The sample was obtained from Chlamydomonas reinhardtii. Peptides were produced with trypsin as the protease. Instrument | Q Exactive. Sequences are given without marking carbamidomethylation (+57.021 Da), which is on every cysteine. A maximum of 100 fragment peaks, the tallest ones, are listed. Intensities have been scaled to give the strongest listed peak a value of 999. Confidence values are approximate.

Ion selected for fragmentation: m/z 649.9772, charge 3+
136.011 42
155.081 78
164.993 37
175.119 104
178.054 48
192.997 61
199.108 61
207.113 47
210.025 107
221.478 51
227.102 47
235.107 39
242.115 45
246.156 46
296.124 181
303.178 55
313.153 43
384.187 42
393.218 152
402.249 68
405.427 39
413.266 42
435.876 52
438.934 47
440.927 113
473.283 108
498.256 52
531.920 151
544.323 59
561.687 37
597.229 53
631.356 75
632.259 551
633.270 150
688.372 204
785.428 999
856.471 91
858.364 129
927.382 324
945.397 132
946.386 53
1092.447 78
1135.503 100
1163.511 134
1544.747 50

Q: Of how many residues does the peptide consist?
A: Residues: 20.

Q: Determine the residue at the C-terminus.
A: R = arginine.

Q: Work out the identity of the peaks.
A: 785.428 = y9; 632.259 = b6; 927.382 = b9-H2O; 688.372 = y8; 393.218 = y9++; 1163.511 = b11; 945.397 = b9; 858.364 = b8; 473.283 = y5; 175.119 = y1; 1135.503 = a11; 856.471 = y10; 1092.447 = b10; 155.081 = internal PG; 631.356 = y7; 402.249 = y4; 199.108 = internal PE-CO; 544.323 = y6; 303.178 = y3; 207.113 = internal SF-CO; 227.102 = internal PE; 246.156 = y2; 242.115 = internal PGS; 313.153 = internal APGS; 384.187 = internal PGSAA; 235.107 = internal SF

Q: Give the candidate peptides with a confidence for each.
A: RASDSDPESFAPGSAAVGAR (99%)

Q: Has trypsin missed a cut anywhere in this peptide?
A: 1 (after R1).